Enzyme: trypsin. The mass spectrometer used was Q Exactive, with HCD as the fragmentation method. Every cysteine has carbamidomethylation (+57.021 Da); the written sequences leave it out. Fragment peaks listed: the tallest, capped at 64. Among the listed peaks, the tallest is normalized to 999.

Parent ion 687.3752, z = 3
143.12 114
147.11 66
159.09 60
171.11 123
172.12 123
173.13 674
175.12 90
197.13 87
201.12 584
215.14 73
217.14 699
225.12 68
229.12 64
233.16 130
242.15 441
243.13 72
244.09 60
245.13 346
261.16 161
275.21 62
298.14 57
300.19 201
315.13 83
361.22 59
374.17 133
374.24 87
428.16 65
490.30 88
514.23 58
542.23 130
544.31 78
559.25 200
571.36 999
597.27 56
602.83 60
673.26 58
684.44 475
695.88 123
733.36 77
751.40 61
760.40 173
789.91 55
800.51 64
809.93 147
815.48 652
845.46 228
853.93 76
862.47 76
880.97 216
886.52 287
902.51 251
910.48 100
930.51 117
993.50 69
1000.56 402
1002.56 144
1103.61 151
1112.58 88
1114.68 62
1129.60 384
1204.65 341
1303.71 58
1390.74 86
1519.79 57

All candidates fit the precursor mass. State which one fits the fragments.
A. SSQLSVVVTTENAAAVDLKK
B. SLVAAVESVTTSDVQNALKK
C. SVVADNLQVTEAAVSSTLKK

Best fit: B

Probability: 90%
Fragment assignments: 147.11: y1 | 173.13: a2 | 201.12: b2 | 242.15: internal VAA | 275.21: y2 | 300.19: b3 | 602.83: y11 2+ | 695.88: y13 2+ | 751.40: y14-H2O 2+ | 760.40: y14 2+ | 800.51: y7 | 809.93: y15 2+ | 845.46: y16 2+ | 880.97: y17 2+ | 930.51: y18 2+ | 1002.56: y9 | 1103.61: y10 | 1204.65: y11 | 1303.71: y12 | 1390.74: y13 | 1519.79: y14